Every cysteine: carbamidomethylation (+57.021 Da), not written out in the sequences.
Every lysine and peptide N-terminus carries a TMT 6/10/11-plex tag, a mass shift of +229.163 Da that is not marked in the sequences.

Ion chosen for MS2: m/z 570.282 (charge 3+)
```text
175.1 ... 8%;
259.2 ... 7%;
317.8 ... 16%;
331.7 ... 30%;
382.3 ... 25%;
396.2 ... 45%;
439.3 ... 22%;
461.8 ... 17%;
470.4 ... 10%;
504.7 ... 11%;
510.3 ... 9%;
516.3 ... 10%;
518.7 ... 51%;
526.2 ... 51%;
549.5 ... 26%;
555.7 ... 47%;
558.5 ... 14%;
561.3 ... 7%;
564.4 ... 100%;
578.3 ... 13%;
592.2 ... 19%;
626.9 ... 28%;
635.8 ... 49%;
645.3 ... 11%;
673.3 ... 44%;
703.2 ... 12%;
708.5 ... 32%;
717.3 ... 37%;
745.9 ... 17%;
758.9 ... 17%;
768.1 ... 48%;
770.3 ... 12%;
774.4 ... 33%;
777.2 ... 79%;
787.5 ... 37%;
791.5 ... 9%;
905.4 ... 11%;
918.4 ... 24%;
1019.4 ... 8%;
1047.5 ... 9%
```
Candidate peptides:
- RFEEMNFSYTR (very high)
Elemental formula: C73[13C]4H114N19[15N]O22S; Calculated monoisotopic mass: 1707.8242 Da; Matched intensity: 71%; Bonds covered: 8 of 10; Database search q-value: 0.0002; From protein: methionine--tRNA ligase (PAPYR_783, A0ABQ8UUG6); Protein positions: 1099-1109; Order not fixed by the main ion series: R1-E3
Fragment annotation: 175.1 y1 | 259.2 y2-17 | 331.7 b3^2+ | 396.2 b4^2+ | 439.3 y3 | 461.8 b5^2+ | 516.3 b2-17 | 518.7 b6^2+ | 526.2 y4 | 564.4 precursor-18^3+ | 592.2 b7^2+ | 626.9 b8-18^2+ | 635.8 b8^2+ | 645.3 b3-17 | 673.3 y5 | 708.5 b9-18^2+ | 717.3 b9^2+ | 758.9 b10-18^2+ | 768.1 b10^2+ | 774.4 b4-17 | 787.5 y6 | 791.5 b4 | 918.4 y7 | 1019.4 b6-17 | 1047.5 y8

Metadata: The specimen is from Paratrimastix pyriformis. The sample: material: cells; tmt channels: differential centrifugation subcellular fractions (LOPIT). The peptides come from proteins digested with trypsin. Spectra from Orbitrap Fusion, fragmentation method CID. Low-resolution MS/MS; allow 0.5 m/z on fragment masses.